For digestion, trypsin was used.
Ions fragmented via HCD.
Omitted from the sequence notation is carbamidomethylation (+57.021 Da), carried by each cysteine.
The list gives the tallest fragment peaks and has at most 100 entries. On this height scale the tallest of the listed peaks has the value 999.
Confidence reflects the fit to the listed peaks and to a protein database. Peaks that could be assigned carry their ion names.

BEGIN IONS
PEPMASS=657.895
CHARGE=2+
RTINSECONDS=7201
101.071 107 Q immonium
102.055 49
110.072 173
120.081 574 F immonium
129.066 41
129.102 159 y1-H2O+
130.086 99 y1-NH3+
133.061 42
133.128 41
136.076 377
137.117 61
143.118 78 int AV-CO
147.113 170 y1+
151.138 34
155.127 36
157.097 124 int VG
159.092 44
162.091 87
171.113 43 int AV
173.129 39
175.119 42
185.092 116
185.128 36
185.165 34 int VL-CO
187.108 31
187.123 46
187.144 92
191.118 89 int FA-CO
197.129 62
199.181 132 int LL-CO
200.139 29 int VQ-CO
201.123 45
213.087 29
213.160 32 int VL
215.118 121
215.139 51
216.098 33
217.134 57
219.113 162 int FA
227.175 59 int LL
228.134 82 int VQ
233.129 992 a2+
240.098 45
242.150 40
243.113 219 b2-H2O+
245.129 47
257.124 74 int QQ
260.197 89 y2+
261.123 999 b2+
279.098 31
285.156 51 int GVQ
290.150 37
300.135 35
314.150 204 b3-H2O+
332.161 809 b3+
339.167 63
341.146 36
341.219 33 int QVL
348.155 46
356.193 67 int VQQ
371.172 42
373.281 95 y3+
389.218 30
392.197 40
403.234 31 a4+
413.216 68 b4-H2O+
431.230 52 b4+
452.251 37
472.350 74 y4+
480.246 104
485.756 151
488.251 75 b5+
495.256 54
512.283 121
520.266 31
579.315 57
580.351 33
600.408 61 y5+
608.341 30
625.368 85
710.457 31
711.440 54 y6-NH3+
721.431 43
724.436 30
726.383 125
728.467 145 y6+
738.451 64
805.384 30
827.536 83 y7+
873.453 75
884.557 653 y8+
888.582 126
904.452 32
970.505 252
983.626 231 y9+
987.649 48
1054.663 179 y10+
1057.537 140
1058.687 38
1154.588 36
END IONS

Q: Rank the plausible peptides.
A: [Acetyl]-AFAVGVQQVLLK [very strong, 99%]

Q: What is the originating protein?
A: Importin-7 (IPO7, O95373), residues 295 to 306.

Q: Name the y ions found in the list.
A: y1, y2, y3, y4, y5, y6, y7, y8, y9 and y10.